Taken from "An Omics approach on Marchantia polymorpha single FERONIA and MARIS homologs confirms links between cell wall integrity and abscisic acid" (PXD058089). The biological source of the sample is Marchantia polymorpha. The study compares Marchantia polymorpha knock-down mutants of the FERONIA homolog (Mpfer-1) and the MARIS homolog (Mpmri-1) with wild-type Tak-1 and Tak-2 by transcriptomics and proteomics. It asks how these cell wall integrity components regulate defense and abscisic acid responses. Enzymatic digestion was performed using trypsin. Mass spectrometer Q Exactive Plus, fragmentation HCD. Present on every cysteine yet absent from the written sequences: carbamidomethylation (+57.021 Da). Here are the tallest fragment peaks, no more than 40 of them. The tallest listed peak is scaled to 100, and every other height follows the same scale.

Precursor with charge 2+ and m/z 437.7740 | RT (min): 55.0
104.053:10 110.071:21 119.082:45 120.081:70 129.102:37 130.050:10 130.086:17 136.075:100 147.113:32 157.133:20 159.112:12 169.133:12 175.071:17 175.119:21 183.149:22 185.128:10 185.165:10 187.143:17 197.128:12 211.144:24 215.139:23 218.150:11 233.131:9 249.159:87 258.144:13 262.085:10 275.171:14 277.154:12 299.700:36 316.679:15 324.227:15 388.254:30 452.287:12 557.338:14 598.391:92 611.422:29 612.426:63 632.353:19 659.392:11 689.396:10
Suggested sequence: IYPILQK, 95%
Modifications: none
Molecular formula: C43H71N9O10
Precursor mass error: +1.2 ppm
Matched intensity: 52%
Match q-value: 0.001
Taxon: Marchantia polymorpha
Neutral mass: 873.533 Da
Stretches of unproven order: I1-Y2, P3-I4
Ion assignments: 129.102 -> y1-H2O, 130.086 -> y1-NH3, 136.075 -> imm Y, 147.113 -> y1, 183.149 -> internal-PI-CO, 211.144 -> internal-PI, 249.159 -> a2, 258.144 -> y2-NH3, 275.171 -> y2, 277.154 -> b2, 299.700 -> y5++, 324.227 -> internal-PIL, 388.254 -> y3, 452.287 -> internal-PILQ, 598.391 -> y5